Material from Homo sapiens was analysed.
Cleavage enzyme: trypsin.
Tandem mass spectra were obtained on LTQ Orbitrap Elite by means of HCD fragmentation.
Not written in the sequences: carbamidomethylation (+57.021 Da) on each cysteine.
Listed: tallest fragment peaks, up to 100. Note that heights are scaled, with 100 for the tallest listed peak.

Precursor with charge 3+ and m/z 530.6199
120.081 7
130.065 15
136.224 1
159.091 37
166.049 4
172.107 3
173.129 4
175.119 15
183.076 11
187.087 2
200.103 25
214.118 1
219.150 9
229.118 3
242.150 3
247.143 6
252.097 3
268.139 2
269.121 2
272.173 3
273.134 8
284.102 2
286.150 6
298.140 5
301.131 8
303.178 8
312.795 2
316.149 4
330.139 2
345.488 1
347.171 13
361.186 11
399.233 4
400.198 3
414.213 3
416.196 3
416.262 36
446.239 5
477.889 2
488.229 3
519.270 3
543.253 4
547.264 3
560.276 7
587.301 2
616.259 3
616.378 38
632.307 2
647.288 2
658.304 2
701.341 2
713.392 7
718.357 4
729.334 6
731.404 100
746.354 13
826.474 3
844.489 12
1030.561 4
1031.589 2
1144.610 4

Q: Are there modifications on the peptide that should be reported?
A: Modifications to report: none.

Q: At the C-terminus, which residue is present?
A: That is arginine (R).

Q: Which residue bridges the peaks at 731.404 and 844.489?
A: gap=113.085; residue=leucine or isoleucine (L/I); residue mass=113.084

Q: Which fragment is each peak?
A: y1 (175.12), y2 (303.18), y3 (416.26), y5 (616.38), y6 (731.40), y7 (844.49), y8 (1030.56), y9 (1144.61), b2 (200.10), b3 (347.17), b4 (446.24), y2-NH3 (286.15), y3-NH3 (399.23), y6-H2O (713.39), y7-H2O (826.47), b2-NH3 (183.08), b5-NH3 (543.25), b6-NH3 (729.33), a2 (172.11), int. VN (214.12), int. FV-CO (219.15), int. ID (229.12), int. IQ (242.15), int. FV (247.14), int. NW-CO (273.13), int. IDS-H2O (298.14), int. NW (301.13), int. IDS (316.15), int. FVN (361.19), int. VNW (400.20), int. NWI (414.21), int. FVNW (547.26), imm(F) (120.08), imm(W) (159.09)

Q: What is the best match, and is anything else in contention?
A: AQFVNWIDSIIQR 99%

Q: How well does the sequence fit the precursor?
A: We calculate m/z 530.6193, so the error is +1.1 ppm.

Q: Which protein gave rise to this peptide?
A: Neutrophil elastase (ELANE, P08246), residues 236 to 248.